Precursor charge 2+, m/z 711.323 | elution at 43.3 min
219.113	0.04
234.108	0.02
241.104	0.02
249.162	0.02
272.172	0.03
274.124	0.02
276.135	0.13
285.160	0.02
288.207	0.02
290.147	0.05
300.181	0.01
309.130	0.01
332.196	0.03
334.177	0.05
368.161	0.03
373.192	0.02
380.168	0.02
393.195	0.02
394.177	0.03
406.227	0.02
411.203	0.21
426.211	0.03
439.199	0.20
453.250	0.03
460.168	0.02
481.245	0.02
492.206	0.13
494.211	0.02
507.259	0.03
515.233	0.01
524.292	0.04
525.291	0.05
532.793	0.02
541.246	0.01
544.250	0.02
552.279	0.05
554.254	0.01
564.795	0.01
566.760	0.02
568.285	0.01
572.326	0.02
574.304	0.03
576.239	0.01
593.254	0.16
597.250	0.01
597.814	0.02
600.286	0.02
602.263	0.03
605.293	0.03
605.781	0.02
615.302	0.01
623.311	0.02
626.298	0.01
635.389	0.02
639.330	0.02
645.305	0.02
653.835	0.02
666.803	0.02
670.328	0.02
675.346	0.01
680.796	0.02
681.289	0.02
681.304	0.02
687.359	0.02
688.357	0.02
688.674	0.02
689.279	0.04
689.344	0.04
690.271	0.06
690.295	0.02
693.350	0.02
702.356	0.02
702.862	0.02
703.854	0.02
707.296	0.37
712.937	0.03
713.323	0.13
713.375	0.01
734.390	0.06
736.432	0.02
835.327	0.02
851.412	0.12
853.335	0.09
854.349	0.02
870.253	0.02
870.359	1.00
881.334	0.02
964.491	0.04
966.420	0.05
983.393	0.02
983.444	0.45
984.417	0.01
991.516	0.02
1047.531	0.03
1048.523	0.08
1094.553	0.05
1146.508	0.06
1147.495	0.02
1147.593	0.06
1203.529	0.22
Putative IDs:
- AFGYIYNTSDDR (99%)
Modifications: none | Backbone bonds with an ion: 8 of 11 | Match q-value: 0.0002 | Residues whose order the peaks leave open: A1-F2, S9-D10, D11-R12
What each peak is:
b2 219.113
b3 276.135
y2 290.147
int(GYI) 334.177
int(FGY) 368.161
a4 411.203
b4 439.199
int(FGYI) 481.245
y4 492.206
b5 552.279
y5 593.254
y10^2 602.263
y11-H2O^2 666.803
y6-H2O 689.279
y6-NH3 690.271
y6 707.296
y7-NH3 853.335
y7 870.359
y8-NH3 966.420
y8 983.444
y9 1146.508
y10 1203.529

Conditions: The sample was prepared from Adineta vaga. Experimental condition: material: whole animal soluble protein extract. The sample was digested using trypsin. Note that the instrument was timsTOF Pro.